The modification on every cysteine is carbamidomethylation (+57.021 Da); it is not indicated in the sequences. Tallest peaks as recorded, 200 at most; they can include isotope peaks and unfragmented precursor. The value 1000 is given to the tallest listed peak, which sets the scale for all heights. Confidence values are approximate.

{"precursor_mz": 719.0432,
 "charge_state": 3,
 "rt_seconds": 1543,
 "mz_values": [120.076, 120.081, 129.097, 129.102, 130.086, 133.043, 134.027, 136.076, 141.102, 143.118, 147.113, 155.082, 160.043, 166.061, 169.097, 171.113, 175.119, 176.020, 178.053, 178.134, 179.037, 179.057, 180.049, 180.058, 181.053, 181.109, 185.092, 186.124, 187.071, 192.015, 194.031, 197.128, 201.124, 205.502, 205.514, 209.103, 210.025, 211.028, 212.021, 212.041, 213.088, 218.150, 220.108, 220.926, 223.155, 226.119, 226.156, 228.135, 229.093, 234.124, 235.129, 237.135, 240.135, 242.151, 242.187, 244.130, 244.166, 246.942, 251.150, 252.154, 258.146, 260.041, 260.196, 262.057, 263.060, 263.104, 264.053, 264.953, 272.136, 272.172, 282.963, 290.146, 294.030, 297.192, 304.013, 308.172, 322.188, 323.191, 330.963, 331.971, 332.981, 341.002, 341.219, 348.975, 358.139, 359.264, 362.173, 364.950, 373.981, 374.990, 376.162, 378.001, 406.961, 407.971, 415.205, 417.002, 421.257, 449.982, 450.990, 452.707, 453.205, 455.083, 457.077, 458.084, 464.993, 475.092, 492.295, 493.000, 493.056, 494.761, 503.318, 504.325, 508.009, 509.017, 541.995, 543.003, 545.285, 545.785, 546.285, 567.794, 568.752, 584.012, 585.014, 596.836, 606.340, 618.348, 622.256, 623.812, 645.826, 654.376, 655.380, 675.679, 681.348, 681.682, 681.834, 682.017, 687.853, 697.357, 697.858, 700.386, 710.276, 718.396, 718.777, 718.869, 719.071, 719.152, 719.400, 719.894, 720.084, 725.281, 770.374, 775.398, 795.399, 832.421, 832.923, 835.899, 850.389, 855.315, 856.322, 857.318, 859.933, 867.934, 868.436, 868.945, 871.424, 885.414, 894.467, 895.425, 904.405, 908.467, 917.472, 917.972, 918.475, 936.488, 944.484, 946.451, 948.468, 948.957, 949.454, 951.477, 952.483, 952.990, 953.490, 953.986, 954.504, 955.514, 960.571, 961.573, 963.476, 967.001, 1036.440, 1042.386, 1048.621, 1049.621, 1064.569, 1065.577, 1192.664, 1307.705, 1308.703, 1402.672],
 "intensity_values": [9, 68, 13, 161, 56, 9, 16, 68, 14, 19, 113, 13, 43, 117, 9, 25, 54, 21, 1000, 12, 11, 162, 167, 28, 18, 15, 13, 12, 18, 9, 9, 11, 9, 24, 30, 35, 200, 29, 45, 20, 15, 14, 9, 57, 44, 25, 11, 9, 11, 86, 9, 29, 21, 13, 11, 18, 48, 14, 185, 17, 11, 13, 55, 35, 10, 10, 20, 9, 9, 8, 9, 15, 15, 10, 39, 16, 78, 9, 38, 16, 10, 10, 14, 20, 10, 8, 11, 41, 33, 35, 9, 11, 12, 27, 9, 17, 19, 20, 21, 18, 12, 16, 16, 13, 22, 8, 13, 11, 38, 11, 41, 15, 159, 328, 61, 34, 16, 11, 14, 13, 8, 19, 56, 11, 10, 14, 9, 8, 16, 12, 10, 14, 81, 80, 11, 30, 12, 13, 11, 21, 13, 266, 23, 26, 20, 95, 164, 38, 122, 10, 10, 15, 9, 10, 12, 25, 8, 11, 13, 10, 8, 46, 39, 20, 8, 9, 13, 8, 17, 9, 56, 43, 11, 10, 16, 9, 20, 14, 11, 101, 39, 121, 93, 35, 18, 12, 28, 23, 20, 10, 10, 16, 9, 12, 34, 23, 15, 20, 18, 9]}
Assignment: IHAVANNQDKLGFEDGSVLK
Conf.: high, 99%
Alternative assignments: none found
Modified residues: none; Calculated monoisotopic mass: 2154.1069 Da; Error: +0.4 ppm; Bond coverage: 16 of 19; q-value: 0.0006; Source protein: Ubiquitin carboxyl-terminal hydrolase isozyme L1 (UCHL1, P09936); Position in protein: 96-115; Protein's organism: Homo sapiens; Peptide ends: one end was not made by the enzyme; Order not fixed by the main ion series: N7-Q8, F13-E14, G16-S17
Fragment ions: 120.081 is Imm-F | 129.102 is y1-H2O | 130.086 is y1-NH3 | 147.113 is y1 | 223.155 is a2 | 226.119 is int. GSV-H2O | 242.151 is int. AVA | 242.187 is y2-H2O | 244.130 is int. GSV | 251.150 is b2 | 252.154 is b2 iso1 | 260.196 is y2 | 308.172 is int. HAV | 322.188 is b3 | 323.191 is b3 iso1 | 358.139 is int. NQD | 359.264 is y3 | 421.257 is b4 | 492.295 is b5 | 503.318 is y5 | 504.325 is y5 iso1 | 596.836 is y11 2+ | 606.340 is b6 | 618.348 is y6 | 645.826 is y12-NH3 2+ | 681.348 is y19 3+ | 681.682 is y19 3+ iso1 | 682.017 is y19 3+ iso2 | 775.398 is y14 2+ | 832.421 is y15 2+ | 832.923 is y15 2+ iso1 | 867.934 is y16 2+ | 868.436 is y16 2+ iso1 | 894.467 is y8 | 908.467 is y17-H2O 2+ | 917.472 is y17 2+ | 917.972 is y17 2+ iso1 | 918.475 is y17 2+ iso2 | 944.484 is y18-NH3 2+ | 946.451 is b9-NH3 | 948.468 is b18 2+ | 951.477 is y9 | 952.483 is y9 iso1 | 952.990 is y18 2+ | 953.490 is y18 2+ iso1 | 953.986 is y18 2+ iso2 | 963.476 is b9 | 1064.569 is y10 | 1065.577 is y10 iso1 | 1192.664 is y11 | 1307.705 is y12 | 1308.703 is y12 iso1

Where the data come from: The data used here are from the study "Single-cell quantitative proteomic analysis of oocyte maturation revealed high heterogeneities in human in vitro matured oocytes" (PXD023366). Species: Homo sapiens. The enzyme used for digestion was trypsin. Data were collected with HCD fragmentation on Q Exactive HF.